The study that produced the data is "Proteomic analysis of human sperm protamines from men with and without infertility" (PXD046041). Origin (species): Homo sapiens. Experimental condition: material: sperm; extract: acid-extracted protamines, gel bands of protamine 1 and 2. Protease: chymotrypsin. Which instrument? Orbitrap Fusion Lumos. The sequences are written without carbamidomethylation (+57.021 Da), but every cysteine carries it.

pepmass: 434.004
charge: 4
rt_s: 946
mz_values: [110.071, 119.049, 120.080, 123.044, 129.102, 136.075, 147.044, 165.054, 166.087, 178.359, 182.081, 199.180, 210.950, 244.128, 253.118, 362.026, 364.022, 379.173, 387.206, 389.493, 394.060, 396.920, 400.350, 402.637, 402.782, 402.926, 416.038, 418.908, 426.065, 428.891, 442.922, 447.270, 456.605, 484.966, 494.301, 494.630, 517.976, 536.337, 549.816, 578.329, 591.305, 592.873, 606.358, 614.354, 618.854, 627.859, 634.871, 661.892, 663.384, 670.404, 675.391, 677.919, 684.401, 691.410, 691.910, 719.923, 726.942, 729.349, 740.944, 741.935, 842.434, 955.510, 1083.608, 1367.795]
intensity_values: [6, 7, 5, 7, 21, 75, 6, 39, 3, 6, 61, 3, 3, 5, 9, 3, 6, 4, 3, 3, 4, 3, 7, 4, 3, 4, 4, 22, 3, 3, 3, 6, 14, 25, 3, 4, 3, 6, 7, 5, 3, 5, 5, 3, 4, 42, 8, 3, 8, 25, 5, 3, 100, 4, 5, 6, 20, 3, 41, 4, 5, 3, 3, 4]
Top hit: VGIKKKEERADLIAY
How sure: probable
Calculated monoisotopic mass: 1731.9883 Da
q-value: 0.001
Protein: Cytochrome c (CYCS, P99999)
Taxon: Homo sapiens
Precursor neutral mass: 1731.987 Da
Labelled peaks: 129.102: a_2 | 136.075: immonium Y | 182.081: y_1 | 253.118: y_2 | 418.908: b_11 3+ | 456.605: b_12 3+ | 494.301: b_13 3+ | 517.976: b_14 3+ | 618.854: b_11-H2O 2+ | 627.859: b_11 2+ | 675.391: b_12-H2O 2+ | 684.401: b_12 2+ | 740.944: b_13 2+ | 1367.795: b_12